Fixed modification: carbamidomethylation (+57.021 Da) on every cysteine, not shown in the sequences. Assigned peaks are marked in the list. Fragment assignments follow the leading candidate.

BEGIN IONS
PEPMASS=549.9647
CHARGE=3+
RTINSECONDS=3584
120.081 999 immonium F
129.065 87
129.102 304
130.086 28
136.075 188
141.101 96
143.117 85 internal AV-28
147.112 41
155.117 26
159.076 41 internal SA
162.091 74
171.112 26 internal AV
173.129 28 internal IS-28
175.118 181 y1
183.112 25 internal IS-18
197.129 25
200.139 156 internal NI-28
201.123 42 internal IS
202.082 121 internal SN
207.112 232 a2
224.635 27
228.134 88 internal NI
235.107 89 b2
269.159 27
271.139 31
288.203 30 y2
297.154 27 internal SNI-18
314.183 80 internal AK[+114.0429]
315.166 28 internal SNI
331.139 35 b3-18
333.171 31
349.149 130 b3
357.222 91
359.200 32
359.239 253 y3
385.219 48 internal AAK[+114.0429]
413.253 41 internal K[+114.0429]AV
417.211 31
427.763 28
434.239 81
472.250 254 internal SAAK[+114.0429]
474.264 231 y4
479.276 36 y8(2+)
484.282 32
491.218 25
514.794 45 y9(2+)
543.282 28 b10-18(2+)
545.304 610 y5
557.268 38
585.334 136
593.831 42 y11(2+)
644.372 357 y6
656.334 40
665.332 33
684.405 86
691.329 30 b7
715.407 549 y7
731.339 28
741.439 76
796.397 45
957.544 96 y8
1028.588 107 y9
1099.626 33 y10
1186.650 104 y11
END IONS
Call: FSNISAAK[+114.0429]AVADAIR
Confidence: 0.99
Monoisotopic mass: 1646.8740 Da
Intensity explained: 75%
Bond coverage: 13 of 14
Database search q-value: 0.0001
Protein match: T-complex protein 1 subunit delta (Cct4, P80315)
Position in protein: 35-49
Organism: Mus musculus
Measured neutral mass: 1646.872 Da

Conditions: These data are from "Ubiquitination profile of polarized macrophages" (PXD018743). The sample was sourced from Mus musculus. Proteolytic enzyme: trypsin. Instrument: Q Exactive (fragmentation by HCD).